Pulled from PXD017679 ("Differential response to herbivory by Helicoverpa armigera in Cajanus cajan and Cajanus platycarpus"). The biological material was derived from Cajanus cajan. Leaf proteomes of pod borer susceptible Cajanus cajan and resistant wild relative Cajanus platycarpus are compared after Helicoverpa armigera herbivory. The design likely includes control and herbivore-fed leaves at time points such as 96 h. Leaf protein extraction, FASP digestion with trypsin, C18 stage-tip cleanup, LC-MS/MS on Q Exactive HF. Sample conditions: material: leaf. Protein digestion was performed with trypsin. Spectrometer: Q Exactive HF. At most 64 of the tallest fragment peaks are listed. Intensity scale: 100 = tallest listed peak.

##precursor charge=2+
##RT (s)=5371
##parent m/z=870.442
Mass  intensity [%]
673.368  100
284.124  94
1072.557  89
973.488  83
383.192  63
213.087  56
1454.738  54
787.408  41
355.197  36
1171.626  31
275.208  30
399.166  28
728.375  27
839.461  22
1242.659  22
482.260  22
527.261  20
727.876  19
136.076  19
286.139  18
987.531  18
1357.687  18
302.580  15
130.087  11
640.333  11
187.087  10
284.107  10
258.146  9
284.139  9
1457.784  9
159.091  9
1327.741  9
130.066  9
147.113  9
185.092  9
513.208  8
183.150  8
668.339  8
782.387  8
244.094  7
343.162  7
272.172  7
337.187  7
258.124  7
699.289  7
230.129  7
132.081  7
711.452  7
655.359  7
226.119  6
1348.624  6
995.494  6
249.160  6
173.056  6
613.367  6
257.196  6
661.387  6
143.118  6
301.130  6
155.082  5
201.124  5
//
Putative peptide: DGLPDAVVWNPWDKK
Confidence: secure, 99%
Modifications: none; Molecular formula: C81H118N20O23; Monoisotopic mass: 1738.8679 Da; Share of listed intensity explained: 78%; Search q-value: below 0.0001; Neutral mass: 1738.869 Da; Order not fixed by the main ion series: D1-G2, P11-D13
Identified fragments:
mz,ion
673.37,y5
284.12,PDA internal
1072.56,y8
973.49,y7
383.19,b4
213.09,PD internal
1454.74,y12
787.41,y6
355.20,a4
1171.63,y9
275.21,y2
399.17,PWD internal
728.38,y12^2+i
1242.66,y10
482.26,PDAVV internal
527.26,PWDK internal
727.88,y12^2
286.14,b3
1357.69,y11
130.09,y1-NH3
258.15,a3
284.14,PW internal
159.09,imm(W)
147.11,y1
185.09,PD-CO internal
513.21,NPWD internal
668.34,PDAVVW internal
655.36,y5-H2O
173.06,b2
257.20,y2-H2O
301.13,WN internal